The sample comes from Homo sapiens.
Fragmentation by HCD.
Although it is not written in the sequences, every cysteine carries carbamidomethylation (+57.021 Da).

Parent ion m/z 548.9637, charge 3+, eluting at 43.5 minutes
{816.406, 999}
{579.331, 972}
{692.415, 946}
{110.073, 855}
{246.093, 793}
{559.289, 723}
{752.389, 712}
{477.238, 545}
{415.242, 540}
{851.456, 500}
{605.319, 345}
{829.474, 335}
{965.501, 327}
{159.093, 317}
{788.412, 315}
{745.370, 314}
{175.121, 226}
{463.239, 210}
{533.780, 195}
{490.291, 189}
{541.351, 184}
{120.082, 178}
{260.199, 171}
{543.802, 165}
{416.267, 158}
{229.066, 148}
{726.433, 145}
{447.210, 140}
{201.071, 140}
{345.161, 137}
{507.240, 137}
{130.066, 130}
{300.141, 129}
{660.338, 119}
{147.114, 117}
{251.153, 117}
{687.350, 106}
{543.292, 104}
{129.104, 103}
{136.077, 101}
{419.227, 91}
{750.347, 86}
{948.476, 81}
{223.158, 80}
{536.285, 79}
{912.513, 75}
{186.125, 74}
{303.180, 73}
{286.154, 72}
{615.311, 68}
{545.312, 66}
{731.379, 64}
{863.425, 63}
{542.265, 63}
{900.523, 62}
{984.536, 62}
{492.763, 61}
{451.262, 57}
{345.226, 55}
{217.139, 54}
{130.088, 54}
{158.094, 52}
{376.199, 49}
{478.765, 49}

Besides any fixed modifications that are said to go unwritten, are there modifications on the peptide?
No, none.

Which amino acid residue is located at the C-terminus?
R, arginine.

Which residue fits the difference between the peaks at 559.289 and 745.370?
It works out to 186.081, which fits tryptophan (W) (residue mass 186.079).

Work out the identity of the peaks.
| m/z | ion |
|---|---|
| 175.121 | y1 |
| 303.180 | y2 |
| 416.267 | y3 |
| 579.331 | y4 |
| 692.415 | y5 |
| 829.474 | y6 |
| 415.242 | y6^2 |
| 543.802 | y8^2 |
| 559.289 | b5 |
| 745.370 | b6 |
| 816.406 | b7 |
| 477.238 | b8^2 |
| 533.780 | b9^2 |
| 615.311 | b10^2 |
| 158.094 | y1-NH3 |
| 286.154 | y2-NH3 |
| 542.265 | b5-NH3 |
| 788.412 | a7 |
| 543.292 | prec-NH3^3 |
| 223.158 | internal-HL-CO |
| 251.153 | internal-HL |
| 110.073 | immonium H |
| 136.077 | immonium Y |
| 159.093 | immonium W |

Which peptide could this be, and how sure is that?
RLSSDWAHLYLQR, high

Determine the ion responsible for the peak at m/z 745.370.
The ion observed at m/z 745.370 is b6. It represents the first 6 residues (RLSSDW), charge 1+.

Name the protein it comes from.
Disintegrin and metalloproteinase domain-containing protein 30 (ADAM30, Q9UKF2), residues 287 to 299.

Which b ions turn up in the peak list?
b5, b6, b7, b8, b9 and b10.